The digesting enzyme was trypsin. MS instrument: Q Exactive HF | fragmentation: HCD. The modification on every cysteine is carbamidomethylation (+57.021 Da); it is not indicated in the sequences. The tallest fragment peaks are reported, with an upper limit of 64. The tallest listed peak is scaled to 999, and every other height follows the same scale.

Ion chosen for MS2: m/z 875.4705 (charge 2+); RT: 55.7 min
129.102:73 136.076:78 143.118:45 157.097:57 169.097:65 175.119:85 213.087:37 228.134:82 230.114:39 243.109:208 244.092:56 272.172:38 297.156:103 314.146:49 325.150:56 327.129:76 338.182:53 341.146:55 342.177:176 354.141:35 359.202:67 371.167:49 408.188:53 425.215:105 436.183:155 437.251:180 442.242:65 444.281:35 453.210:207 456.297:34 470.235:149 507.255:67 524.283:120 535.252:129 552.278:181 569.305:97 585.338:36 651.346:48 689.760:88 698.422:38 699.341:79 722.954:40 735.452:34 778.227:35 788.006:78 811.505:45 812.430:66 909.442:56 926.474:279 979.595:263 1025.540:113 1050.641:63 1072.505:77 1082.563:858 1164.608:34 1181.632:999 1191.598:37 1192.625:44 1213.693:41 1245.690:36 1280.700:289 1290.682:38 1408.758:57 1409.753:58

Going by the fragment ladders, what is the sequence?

Converting the precursor at m/z 875.4705 (2+) to neutral mass gives 1748.926 Da.

In the y series, reading runs from the C-terminus and begins at water plus a proton (19.018):
y1 175.119: +156.101 = R
y2 338.182: +163.063 = Y
y3 437.251: +99.069 = V
y4 552.278: +115.027 = D
y5 699.341: +147.063 = F
y6 812.430: +113.089 = L/I
y7 926.474: +114.044 = N
y8 1025.540: +99.066 = V
y9 1082.563: +57.023 = G
y10 1181.632: +99.069 = V
y11 1280.700: +99.068 = V
y12 1408.758: +128.058 = Q
From the end of the y ladder to the whole peptide (MH+): 341.18 = unidentified residues

b ladder, starting at 1.007 for a proton, read from the N-terminus:
b? 157.097: +156.090 = possibly R, or G + V (order not shown)
b? 228.134: +71.037 = A
b? 342.177: +114.043 = N
b? 470.235: +128.058 = Q
b? 569.305: +99.070 = V

Putting the steps together: [gap 156.090]ANQVVGVNLFDVYR. This is not a full sequence. L is written for L/I.

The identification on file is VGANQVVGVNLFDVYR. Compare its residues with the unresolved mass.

The gap of 156.090 is VG, calculated 156.090.
The peptide's calculated mass is 1748.921 Da.

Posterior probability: 0.99
Annotated peaks: a2 129.102, immonium Y 136.076, b2 157.097, y1 175.119, b3 228.134, internal-NQ 243.109, internal-ANQ 314.146, b4-17 325.150, y2 338.182, b4 342.177, internal-GANQ 371.167, y3 437.251, a5 442.242, b5-17 453.210, b5 470.235, y4-17 535.252, y4 552.278, b6 569.305, b7-17 651.346, y5 699.341, y6 812.430, y7-17 909.442, y7 926.474, y8 1025.540, y9 1082.563, y10-17 1164.608, y10 1181.632, y11 1280.700, y12 1408.758, y12 M+1 1409.753